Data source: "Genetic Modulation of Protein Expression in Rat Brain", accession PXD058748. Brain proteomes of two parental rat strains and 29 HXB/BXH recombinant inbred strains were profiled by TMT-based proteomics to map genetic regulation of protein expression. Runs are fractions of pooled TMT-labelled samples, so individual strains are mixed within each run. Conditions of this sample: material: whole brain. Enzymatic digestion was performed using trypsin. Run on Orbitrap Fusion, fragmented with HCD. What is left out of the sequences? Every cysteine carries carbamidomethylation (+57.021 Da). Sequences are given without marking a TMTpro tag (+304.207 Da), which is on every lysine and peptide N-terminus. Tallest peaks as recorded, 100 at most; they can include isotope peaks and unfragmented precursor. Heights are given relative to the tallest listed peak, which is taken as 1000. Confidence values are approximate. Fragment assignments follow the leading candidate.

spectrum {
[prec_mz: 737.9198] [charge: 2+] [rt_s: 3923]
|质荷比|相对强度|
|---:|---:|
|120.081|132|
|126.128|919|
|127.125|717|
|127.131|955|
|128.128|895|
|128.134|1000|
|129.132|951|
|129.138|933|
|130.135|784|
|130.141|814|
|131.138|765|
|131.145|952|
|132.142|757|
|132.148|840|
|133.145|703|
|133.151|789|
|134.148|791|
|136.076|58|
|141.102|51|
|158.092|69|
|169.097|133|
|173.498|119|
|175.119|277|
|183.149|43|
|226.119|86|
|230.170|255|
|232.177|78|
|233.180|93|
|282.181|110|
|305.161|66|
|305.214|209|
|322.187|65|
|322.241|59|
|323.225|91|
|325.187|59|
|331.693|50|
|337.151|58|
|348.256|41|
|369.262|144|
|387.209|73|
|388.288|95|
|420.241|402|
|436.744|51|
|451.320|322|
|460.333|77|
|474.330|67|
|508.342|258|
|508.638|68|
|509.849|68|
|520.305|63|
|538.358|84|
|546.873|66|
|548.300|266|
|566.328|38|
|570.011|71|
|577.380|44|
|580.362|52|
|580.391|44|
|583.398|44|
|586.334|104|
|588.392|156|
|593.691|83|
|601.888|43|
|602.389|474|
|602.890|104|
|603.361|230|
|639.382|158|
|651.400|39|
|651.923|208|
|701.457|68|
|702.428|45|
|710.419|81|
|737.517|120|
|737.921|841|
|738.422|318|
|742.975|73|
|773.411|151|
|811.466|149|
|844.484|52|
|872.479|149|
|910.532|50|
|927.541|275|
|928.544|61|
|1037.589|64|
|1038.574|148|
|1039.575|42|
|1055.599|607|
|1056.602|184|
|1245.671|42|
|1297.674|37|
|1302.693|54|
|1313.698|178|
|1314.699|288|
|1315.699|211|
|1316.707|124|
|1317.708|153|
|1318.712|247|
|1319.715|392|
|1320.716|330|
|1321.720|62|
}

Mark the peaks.
120.081 = imm F, 126.128 = tag reporter, 127.125 = tag reporter, 127.131 = tag reporter, 128.128 = tag reporter, 128.134 = tag reporter, 129.132 = tag reporter, 129.138 = tag reporter, 130.135 = tag reporter, 130.141 = tag reporter, 131.138 = tag reporter, 131.145 = tag reporter, 132.142 = tag reporter, 132.148 = tag reporter, 133.145 = tag reporter, 133.151 = tag reporter, 134.148 = tag reporter, 158.092 = y1-NH3, 175.119 = y1, 282.181 = PAI internal, 305.161 = y2-NH3, 305.214 = intact tag, 322.187 = y2, 325.187 = PQV internal, 420.241 = b1, 520.305 = a2, 548.300 = b2, 586.334 = y5-NH3, 603.361 = y5, 702.428 = y6, 737.921 = p 2+, 738.422 = p 2+ iso1, 773.411 = b4, 844.484 = a5, 872.479 = b5, 927.541 = y8, 928.544 = y8 iso1, 1038.574 = y9-NH3, 1039.575 = y9-NH3 iso1, 1055.599 = y9, 1056.602 = y9 iso1

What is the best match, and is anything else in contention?
DQPQVPAIFR
Match confidence: near certain, 99%
Also possible: none found

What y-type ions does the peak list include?
y1, y2, y5, y6, y8 and y9.

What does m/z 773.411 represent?
What appears at m/z 773.411 is b4, namely the first 4 residues (DQPQ), charge 1+.